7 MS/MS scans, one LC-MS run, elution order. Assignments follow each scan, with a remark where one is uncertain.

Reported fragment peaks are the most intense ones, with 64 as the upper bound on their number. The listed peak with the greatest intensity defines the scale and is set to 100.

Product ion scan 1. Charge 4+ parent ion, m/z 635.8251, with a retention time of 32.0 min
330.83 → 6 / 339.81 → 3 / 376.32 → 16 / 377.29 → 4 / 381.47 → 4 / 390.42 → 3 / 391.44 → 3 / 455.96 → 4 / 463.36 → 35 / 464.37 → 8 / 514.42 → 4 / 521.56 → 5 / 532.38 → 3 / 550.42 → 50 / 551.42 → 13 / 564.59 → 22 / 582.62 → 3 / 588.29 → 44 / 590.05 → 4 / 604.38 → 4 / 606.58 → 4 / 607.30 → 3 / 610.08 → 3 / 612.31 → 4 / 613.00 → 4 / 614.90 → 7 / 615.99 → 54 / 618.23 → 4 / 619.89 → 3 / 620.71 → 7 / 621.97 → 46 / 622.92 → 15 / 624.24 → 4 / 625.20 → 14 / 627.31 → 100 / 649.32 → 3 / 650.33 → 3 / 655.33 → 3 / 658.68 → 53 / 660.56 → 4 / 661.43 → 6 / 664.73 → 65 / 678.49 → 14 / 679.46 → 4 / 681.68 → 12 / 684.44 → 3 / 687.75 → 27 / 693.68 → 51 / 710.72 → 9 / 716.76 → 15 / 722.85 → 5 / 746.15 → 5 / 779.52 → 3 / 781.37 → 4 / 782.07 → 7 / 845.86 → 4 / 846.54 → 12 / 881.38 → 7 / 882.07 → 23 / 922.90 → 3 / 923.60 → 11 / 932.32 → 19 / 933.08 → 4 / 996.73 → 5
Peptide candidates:
* (tmt)-YGPPHETDGHGLAEATQSSK(tmt) - 0.99
Monoisotopic mass: 2539.2709 Da
Source protein: Transcription factor 20 (TCF20, Q9UGU0)
Residues the ladder does not order: Y1-E14
Fragment assignments:
mz,ion
376.32,y1
377.29,y1 M+1
463.36,y2
464.37,y2 M+1
532.38,y3-H2O
550.42,y3
551.42,y3 M+1
564.59,b14+++
588.29,b15+++
621.97,b16+++
664.73,b17+++
678.49,y4
693.68,b18+++
779.52,y5
932.32,b16++

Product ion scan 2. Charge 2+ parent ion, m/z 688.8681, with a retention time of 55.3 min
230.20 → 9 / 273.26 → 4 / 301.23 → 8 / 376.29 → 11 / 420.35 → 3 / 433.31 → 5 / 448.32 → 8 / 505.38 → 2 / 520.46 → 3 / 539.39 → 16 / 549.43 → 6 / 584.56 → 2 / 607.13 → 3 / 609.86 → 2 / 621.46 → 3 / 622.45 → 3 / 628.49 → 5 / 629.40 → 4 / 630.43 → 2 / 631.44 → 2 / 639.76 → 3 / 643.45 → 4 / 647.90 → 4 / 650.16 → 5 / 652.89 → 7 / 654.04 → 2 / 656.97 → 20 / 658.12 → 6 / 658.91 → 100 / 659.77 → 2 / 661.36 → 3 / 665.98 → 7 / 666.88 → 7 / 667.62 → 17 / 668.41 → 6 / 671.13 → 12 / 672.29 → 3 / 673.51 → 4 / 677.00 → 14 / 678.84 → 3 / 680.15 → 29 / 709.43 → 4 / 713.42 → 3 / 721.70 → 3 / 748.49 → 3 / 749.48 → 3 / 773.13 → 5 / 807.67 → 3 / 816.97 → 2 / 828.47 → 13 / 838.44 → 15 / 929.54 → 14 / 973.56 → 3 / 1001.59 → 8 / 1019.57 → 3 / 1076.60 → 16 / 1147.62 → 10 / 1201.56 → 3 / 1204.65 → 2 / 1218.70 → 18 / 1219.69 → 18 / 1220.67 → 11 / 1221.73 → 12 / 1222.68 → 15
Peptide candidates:
* (tmt)-AFTC(cam)EYK(tmt) - 0.99
Monoisotopic mass: 1375.7212 Da
Source protein: DNA ligase 1 (LIG1, P18858)
Peptide ends: one end was not made by the enzyme
Residues the ladder does not order: none
Fragment assignments:
mz,ion
273.26,a1
301.23,b1
376.29,y1
420.35,a2
448.32,b2
539.39,y2
549.43,b3
668.41,y3
680.15,precursor-H2O++
709.43,b4
828.47,y4
838.44,b5
929.54,y5
973.56,a6
1001.59,b6
1076.60,y6

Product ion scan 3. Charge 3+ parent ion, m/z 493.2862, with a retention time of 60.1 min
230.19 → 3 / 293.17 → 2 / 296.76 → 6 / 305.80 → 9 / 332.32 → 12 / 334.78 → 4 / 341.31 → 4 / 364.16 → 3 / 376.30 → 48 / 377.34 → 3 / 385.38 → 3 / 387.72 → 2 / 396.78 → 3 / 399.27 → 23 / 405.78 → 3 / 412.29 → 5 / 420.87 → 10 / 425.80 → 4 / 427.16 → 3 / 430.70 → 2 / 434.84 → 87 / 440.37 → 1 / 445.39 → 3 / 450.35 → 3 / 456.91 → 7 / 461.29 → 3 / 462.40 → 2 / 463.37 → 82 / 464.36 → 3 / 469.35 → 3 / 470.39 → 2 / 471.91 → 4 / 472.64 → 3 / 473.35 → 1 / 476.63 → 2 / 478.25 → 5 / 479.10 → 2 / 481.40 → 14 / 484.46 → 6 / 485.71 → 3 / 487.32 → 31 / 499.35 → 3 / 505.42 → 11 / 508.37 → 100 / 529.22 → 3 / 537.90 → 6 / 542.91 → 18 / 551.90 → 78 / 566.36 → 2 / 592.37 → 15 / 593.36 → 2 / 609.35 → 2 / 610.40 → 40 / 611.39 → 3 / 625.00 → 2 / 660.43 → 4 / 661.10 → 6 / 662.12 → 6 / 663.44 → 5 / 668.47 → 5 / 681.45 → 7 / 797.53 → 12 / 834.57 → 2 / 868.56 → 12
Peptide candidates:
* K(tmt)FYEAFSK(tmt) - 0.75
* (tmt)-KFYEAFSK(tmt) - 0.15
Source protein: Heat shock protein HSP 90-beta (HSP90AB1, P08238)
Fragment assignments for the leading candidate:
mz,ion
305.80,y3++
332.32,y4-H2O++
334.78,b3++
341.31,y4++
376.30,y1
377.34,y1 M+1
399.27,b4++
405.78,y5++
434.84,b5++
445.39,y2-H2O
463.37,y2
464.36,y2 M+1
505.42,b2
508.37,b6++
542.91,b7-H2O++
551.90,b7++
592.37,y3-H2O
593.36,y3-H2O M+1
610.40,y3
611.39,y3 M+1
668.47,b3
681.45,y4
797.53,b4
868.56,b5

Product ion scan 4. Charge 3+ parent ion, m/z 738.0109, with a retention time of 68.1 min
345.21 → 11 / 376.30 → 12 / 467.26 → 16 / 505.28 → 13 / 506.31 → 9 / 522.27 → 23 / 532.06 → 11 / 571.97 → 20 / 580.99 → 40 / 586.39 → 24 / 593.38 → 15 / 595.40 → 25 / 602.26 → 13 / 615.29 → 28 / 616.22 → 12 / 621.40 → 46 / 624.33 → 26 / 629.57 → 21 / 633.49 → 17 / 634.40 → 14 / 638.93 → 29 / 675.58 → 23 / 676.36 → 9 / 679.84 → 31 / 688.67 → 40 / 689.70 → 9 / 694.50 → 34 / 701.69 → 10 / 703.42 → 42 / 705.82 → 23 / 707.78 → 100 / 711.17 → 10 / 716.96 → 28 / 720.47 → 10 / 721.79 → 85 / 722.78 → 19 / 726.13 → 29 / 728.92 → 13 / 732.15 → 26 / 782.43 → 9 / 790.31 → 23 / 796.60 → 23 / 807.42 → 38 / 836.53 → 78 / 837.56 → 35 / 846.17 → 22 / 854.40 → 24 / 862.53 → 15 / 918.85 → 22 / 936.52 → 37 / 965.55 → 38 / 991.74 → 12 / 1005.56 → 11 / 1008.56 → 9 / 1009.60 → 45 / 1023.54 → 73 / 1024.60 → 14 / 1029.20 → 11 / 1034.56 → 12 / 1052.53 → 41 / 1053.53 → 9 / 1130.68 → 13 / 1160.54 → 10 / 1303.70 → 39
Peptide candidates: unassigned

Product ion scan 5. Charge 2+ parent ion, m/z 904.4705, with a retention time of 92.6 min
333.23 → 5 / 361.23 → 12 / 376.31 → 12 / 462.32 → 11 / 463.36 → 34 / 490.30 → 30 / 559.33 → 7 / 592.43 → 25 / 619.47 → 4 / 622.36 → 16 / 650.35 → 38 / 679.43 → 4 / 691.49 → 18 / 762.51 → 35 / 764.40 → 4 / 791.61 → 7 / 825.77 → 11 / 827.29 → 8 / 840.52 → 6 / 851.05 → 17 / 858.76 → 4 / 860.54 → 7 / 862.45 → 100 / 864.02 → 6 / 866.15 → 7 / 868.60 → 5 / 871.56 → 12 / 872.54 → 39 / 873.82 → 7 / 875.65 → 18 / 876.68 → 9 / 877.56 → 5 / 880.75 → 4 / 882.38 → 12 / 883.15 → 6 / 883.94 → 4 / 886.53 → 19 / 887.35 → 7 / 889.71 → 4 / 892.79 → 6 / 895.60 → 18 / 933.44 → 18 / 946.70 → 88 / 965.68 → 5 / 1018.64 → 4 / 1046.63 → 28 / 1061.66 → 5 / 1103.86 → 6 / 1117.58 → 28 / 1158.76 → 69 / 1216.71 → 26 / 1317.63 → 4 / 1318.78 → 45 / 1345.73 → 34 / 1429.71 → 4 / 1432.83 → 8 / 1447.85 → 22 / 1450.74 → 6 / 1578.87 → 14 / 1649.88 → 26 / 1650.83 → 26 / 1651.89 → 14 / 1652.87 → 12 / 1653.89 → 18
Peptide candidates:
* (tmt)-MEC(cam)PDALAVESK(tmt) - 0.99
Monoisotopic mass: 1806.9262 Da
Source protein: Isoform 3 of Ligand-dependent corepressor (LCOR, Q96JN0-3)
Residues the ladder does not order: none
Fragment assignments:
mz,ion
333.23,a1
361.23,b1
376.31,y1
462.32,a2
463.36,y2
490.30,b2
592.43,y3
622.36,a3
650.35,b3
691.49,y4
762.51,y5
862.45,b5
875.65,y6
876.68,y6 M+1
895.60,precursor-H2O++
933.44,b6
946.70,y7
1018.64,a7
1046.63,b7
1061.66,y8
1117.58,b8
1158.76,y9
1216.71,b9
1317.63,a10
1318.78,y10
1345.73,b10
1429.71,y11-H2O
1432.83,b11
1447.85,y11

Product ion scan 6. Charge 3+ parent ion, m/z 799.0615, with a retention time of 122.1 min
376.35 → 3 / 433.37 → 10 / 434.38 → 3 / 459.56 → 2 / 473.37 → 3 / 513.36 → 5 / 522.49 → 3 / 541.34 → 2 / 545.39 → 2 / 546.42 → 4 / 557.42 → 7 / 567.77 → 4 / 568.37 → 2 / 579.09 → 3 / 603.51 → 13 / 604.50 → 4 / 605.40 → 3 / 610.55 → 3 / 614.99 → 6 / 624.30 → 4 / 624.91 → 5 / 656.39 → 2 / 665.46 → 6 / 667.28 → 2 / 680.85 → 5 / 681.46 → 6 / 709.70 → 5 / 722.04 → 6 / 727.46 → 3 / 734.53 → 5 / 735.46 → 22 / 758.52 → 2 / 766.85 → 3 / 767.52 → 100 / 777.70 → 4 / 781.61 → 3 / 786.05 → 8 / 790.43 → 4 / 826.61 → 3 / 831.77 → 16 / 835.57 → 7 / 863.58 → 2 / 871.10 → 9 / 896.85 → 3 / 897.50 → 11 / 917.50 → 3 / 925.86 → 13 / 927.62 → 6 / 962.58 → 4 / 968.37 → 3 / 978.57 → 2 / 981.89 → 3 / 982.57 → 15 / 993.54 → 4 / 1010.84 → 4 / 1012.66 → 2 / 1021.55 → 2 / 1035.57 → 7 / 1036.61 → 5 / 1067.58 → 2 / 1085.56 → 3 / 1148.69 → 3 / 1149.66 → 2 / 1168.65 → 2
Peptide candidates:
* (tmt)-FHC(cam)QN(deam)GC(cam)ILGDEMGLGK(tmt) - 0.95
* (tmt)-FHC(cam)Q(deam)NGC(cam)ILGDEMGLGK(tmt) - 0.05
Monoisotopic mass: 2394.1536 Da
Source protein: Chromodomain-helicase-DNA-binding protein 1-like (CHD1L, Q86WJ1)
Residues the ladder does not order: F1-N5, G6-I8
Fragment assignments for the leading candidate:
mz,ion
376.35,y1
433.37,y2
434.38,y2 M+1
546.42,y3
603.51,y4
604.50,y4 M+1
734.53,y5
831.77,b12++
863.58,y6
917.50,b5
925.86,b14++
978.57,y7
1035.57,y8
1036.61,y8 M+1
1148.69,y9
1149.66,y9 M+1

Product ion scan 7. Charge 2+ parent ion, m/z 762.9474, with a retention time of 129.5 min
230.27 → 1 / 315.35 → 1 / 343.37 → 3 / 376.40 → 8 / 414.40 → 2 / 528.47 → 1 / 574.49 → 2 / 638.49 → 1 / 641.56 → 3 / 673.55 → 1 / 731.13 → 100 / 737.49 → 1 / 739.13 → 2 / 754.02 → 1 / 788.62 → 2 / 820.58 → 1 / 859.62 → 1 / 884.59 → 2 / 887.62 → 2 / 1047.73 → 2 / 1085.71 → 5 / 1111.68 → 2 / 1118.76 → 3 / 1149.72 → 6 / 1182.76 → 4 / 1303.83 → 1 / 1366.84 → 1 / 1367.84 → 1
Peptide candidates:
* (tmt)-IAGGLFVM(ox)DK(tmt) - 0.99
Monoisotopic mass: 1523.8787 Da
Source protein: Polypeptide N-acetylgalactosaminyltransferase 2 (GALNT2, Q10471)
Peptide ends: one end was not made by the enzyme
Residues the ladder does not order: M8-D9
Fragment assignments:
mz,ion
315.35,a1
343.37,b1
376.40,y1
414.40,b2
528.47,b4
638.49,y3
641.56,b5
737.49,y4
788.62,b6
887.62,b7
1111.68,y8
1149.72,b9
1182.76,y9

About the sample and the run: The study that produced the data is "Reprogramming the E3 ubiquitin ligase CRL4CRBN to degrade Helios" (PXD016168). Species: Homo sapiens. Recorded for this sample: run type: fraction series; strain: Jurkat; material: cells; health: T-cell acute lymphoblastic leukemia cell line; time: 4 hours; tmt channels: vehicle (DMSO) x3, ALV1 1 µM, ALV2 1 µM; fraction: 15. Proteolysis: trypsin. Spectra were acquired by CID fragmentation; the instrument was Orbitrap Fusion Lumos. Fragment m/z values are accurate only to about 0.5.